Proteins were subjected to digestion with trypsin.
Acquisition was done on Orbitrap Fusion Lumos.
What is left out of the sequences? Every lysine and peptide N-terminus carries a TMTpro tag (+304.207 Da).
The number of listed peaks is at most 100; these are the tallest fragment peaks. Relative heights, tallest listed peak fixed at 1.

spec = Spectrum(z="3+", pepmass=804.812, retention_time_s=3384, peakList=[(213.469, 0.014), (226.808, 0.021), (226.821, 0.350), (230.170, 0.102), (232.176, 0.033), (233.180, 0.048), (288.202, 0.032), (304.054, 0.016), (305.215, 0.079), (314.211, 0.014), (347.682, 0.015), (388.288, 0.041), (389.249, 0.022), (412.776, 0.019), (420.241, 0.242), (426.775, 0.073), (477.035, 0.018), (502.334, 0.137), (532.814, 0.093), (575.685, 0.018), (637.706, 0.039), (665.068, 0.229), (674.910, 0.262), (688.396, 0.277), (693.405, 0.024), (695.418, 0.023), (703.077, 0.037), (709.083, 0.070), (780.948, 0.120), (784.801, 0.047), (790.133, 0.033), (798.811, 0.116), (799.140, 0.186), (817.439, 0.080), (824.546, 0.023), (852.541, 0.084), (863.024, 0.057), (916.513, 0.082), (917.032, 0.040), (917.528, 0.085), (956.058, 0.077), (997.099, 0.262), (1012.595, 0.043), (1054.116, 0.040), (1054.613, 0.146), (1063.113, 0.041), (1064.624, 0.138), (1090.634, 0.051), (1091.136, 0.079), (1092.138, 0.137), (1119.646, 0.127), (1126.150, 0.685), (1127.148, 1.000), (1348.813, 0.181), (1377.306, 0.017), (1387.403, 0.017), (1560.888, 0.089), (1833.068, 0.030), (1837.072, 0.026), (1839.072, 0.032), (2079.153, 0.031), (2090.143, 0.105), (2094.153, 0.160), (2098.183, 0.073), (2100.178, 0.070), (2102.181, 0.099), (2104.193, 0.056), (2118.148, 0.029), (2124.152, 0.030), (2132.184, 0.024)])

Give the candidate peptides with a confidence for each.
DKPDKVEGELTIR, 99%

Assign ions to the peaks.
y2 at 288.202, intact tag at 305.215, y3 at 389.249, b1 at 420.241, b2 2+ at 426.775, y4 at 502.334, b4 2+ at 532.814, y12 3+ at 665.068, y9 2+ at 674.910, y6 at 688.396, y11 2+ at 780.948, precursor-H2O 3+ at 798.811, precursor-NH3 3+ at 799.140, y7 at 817.439, a2 at 824.546, b2 at 852.541, b7 2+ at 863.024, y8 at 916.513, b9 2+ at 956.058, y12 2+ at 997.099, b10 2+ at 1012.595, b11-H2O 2+ at 1054.116, b11-NH3 2+ at 1054.613, b11 2+ at 1063.113, b4 at 1064.624, y9 at 1348.813, y11 at 1560.888